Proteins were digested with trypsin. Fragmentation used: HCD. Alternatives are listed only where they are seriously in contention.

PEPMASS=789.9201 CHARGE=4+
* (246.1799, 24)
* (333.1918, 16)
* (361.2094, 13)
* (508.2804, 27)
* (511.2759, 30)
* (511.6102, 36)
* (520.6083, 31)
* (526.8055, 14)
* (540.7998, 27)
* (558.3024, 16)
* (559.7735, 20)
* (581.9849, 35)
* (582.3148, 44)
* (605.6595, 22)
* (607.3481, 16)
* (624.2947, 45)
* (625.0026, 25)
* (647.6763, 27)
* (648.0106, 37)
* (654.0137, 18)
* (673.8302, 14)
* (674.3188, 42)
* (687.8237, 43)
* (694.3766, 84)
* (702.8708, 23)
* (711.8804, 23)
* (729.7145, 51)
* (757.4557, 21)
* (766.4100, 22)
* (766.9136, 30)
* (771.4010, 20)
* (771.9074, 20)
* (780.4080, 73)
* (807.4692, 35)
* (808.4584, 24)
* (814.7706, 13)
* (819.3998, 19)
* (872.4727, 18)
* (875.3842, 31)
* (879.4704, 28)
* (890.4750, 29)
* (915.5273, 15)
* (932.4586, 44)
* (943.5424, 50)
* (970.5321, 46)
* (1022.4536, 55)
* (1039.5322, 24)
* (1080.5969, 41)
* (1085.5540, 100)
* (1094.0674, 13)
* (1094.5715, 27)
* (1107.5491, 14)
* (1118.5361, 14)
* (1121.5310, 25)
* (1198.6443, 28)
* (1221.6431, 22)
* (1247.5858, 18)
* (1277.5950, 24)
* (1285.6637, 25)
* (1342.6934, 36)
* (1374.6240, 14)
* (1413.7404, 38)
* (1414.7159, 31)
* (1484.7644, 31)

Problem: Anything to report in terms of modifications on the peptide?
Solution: Modifications to report: none.

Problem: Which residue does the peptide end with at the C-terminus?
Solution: Lysine, symbol K.

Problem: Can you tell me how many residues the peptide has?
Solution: Residues: 29.

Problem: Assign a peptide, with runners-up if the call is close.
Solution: SRILSLSWHPSGTHIAAGSIDYISVFDVK
P(correct): 0.99
Other possibilities: none

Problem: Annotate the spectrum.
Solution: y_2+ (246.18); y_3+ (361.21); y_4+ (508.28); b_14+++ (520.61); b_9++ (540.80); b_15+++ (558.30); b_16+++ (581.98); b_16+++ isotope (582.31); b_17+++ (605.66); y_5+ (607.35); y_6+ (694.38); b_13-H2O++ (702.87); b_13++ (711.88); b_21+++ (729.71); b_7+ (757.46); b_14-H2O++ (771.40); b_14-NH3++ (771.91); b_14++ (780.41); y_7+ (807.47); b_16++ (872.47); b_8+ (943.54); y_8+ (970.53); b_9+ (1080.60); y_9+ (1085.55); b_21++ (1094.07); b_21++ isotope (1094.57); y_21++ (1107.55); y_10+ (1198.64); y_11+ (1285.66); y_12+ (1342.69); y_13+ (1413.74); y_14+ (1484.76)

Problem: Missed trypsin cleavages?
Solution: n = 1; after R2.